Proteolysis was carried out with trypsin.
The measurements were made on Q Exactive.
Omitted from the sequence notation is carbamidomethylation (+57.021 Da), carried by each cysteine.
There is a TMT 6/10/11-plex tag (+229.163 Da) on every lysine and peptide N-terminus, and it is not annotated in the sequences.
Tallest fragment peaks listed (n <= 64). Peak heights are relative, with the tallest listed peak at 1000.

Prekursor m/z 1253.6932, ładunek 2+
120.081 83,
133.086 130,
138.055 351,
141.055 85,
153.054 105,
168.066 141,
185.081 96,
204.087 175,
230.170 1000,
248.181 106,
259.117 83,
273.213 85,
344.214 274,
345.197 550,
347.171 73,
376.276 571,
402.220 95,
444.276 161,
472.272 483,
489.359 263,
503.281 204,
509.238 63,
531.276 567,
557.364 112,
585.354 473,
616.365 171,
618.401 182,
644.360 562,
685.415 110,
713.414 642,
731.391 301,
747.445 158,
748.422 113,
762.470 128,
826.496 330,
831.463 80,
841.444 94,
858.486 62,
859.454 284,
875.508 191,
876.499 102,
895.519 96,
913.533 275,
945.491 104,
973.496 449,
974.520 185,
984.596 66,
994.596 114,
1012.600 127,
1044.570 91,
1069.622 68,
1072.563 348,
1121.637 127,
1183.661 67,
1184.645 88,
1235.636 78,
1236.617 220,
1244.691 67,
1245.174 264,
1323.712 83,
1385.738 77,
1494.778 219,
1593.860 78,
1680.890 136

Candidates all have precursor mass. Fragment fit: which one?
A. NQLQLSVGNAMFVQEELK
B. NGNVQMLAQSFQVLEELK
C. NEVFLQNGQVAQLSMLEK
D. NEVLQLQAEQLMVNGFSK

Best fit: A
Per candidate, the matched b and y ions number 20 for A, 5 for B, 3 for C and 3 for D.

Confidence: firm
Peaks accounted for: imm(F) (120.081), tag ion (230.170), b1 (344.214), y1 (376.276), a2 (444.276), b2 (472.272), y2 (489.359), a3 (557.364), b3 (585.354), y3 (618.401), a4 (685.415), b4 (713.414), y4 (747.445), b5 (826.496), y5-NH3 (858.486), y5 (875.508), b6-H2O (895.519), b6 (913.533), b7-H2O (994.596), b7 (1012.600), b8 (1069.622), y7 (1121.637), b9 (1183.661), p-H2O^2 (1244.691), p-NH3^2 (1245.174), y9 (1323.712), b11 (1385.738), y11 (1494.778), y12 (1593.860), y13 (1680.890)